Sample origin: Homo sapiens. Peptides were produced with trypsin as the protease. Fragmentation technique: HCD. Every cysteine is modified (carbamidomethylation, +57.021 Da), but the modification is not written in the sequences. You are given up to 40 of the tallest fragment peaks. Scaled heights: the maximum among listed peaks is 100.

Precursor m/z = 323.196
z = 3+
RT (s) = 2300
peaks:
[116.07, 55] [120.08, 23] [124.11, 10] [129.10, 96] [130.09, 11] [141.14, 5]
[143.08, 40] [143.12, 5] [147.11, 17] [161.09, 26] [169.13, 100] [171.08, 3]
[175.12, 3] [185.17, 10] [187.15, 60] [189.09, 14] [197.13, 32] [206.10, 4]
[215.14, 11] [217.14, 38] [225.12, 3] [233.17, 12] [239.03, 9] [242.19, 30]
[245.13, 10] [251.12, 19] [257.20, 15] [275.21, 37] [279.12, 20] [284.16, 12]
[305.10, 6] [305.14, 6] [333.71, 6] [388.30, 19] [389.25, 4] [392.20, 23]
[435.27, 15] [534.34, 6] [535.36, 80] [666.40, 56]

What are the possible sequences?
STLMFLKK
Certainty: firm, 99%
Runners-up: nothing close

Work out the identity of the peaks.
120.08 imm(F)
129.10 y1-H2O
130.09 y1-NH3
147.11 y1
161.09 a2
171.08 b2-H2O
189.09 b2
257.20 y2-H2O
275.21 y2
284.16 b3-H2O
333.71 y5++
388.30 y3
392.20 int(LMF)
535.36 y4
666.40 y5

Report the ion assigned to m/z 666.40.
At m/z 666.40: y5, corresponding to the last 5 residues (MFLKK), charge 1+.

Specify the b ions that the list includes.
b2.

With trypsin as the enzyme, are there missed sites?
Yes: after K7 (1 in all).